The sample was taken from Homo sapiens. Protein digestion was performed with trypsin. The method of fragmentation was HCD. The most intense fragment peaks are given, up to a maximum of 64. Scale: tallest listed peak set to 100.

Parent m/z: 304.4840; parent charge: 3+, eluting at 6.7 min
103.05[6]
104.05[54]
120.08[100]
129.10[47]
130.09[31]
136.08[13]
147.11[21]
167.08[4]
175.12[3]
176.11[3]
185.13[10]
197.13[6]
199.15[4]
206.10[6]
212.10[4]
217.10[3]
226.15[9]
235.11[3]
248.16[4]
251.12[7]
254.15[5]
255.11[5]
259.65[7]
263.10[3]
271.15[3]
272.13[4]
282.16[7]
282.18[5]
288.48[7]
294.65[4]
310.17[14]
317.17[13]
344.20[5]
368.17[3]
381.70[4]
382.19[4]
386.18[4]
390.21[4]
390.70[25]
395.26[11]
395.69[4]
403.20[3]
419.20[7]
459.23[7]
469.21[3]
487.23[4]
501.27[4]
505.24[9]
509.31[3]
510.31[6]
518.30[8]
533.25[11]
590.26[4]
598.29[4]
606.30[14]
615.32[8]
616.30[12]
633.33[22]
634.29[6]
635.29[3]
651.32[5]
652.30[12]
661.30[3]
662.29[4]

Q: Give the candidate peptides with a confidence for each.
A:
1. MFDRNTK 0.99

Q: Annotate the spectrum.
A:
imm(M): 104.05
imm(F): 120.08
y1-H2O: 129.10
y1-NH3: 130.09
y1: 147.11
int FD-CO: 235.11
y2: 248.16
a2: 251.12
y4++: 259.65
int FD: 263.10
int RN: 271.15
int DR: 272.13
y5++: 317.17
y6-H2O++: 381.70
y6-NH3++: 382.19
int DRN: 386.18
y6++: 390.70
int FDR: 419.20
int DRNT: 487.23
y4-NH3: 501.27
y4: 518.30
int FDRN: 533.25
y5-H2O: 615.32
y5-NH3: 616.30
y5: 633.33

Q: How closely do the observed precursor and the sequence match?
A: That is an error of -3.2 ppm, since the calculated m/z is 304.4850.

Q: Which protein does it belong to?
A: Serine/threonine-protein phosphatase 2A 55 kDa regulatory subunit B gamma isoform (PPP2R2C, Q9Y2T4), residues 364 to 370 (other genes whose proteins hold it: 2).